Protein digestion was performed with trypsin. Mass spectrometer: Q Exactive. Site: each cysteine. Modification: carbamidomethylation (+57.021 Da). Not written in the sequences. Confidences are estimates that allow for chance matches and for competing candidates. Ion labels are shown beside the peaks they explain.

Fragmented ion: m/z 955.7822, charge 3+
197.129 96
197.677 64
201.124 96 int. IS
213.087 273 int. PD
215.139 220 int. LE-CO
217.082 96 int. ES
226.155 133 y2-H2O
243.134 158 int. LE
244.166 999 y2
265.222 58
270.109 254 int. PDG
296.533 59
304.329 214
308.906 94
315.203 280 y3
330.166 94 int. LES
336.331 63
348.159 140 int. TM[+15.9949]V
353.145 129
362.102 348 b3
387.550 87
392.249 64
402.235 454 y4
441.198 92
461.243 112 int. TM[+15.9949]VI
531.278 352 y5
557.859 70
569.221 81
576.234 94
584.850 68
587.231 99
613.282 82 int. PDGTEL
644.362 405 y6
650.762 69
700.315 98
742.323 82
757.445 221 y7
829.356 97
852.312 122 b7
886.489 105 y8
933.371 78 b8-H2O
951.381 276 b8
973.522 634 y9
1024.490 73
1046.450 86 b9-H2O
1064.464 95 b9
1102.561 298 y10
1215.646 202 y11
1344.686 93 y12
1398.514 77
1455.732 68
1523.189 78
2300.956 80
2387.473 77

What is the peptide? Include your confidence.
{"MDDLETM[+15.9949]VISPDGTELESEIIESAPK": "95%"}